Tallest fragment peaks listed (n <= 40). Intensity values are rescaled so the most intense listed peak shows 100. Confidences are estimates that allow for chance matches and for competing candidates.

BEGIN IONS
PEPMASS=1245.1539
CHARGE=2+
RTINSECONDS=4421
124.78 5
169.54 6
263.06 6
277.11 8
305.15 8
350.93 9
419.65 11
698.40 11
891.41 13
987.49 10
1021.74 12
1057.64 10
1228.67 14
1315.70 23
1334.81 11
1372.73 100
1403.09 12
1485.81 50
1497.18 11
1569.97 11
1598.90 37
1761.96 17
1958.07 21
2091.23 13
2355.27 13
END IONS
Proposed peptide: SLSDEPVYILGSSSGSIVAMHVLK [90%]
Mass error: +2.0 ppm | Bonds covered: 8 of 23 | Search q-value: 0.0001 | Protein match: Uncharacterized hydrolase SAV2581 (SAV2581, Q99R57) | Taxon: Staphylococcus aureus | Observed mass: 2488.293 Da | Order taken from the database: S1-E5, P6-V7, S13-V18, A19-K24
Fragment matches:
| m/z | ion |
|---|---|
| 698.40 | y6 |
| 1228.67 | y12 |
| 1315.70 | y13 |
| 1372.73 | y14 |
| 1485.81 | y15 |
| 1598.90 | y16 |
| 1761.96 | y17 |
| 1958.07 | y19 |
| 891.41 | b8 |

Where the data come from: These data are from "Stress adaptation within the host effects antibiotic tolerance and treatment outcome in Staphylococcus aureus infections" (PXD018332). Species: Staphylococcus aureus. Insoluble protein fraction digested with trypsin by microwave-assisted digestion (60°C, 30 min), dried, dissolved in 0.1% formic acid; nanoAcquity UPLC coupled to Q Exactive, HCD fragmentation. Recorded for this sample: extract: insoluble protein fraction, trypsin digest. Protease: trypsin. For these measurements the instrument was Q Exactive.